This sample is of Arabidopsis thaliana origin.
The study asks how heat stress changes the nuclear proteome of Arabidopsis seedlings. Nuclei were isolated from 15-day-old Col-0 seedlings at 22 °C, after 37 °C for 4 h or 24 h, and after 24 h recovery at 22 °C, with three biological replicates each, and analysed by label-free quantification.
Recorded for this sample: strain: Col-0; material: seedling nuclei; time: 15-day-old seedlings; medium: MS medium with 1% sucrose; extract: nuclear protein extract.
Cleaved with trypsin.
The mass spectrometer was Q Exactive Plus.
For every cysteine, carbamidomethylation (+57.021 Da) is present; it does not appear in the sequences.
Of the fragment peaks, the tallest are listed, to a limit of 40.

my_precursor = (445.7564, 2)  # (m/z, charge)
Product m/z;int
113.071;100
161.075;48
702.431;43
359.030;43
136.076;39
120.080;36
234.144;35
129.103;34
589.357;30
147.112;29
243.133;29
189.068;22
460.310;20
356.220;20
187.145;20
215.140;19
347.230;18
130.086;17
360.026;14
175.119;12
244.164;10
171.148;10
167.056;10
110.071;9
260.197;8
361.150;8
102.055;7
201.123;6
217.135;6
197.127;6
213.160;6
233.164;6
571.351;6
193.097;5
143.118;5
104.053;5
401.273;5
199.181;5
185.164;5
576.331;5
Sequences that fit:
1. GMLEIISK, 0.99
Mods: none; Mass error: +4.4 ppm; Bonds covered: 6 of 7; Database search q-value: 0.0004; Taxon: Arabidopsis thaliana; Order taken from the database: G1-M2
Peak annotations:
161.075 a2
702.431 y6
234.144 y2
129.103 y1-H2O
589.357 y5
147.112 y1
189.068 b2
460.310 y4
347.230 y3
130.086 y1-NH3
102.055 Imm-E
571.351 y5-H2O
104.053 Imm-M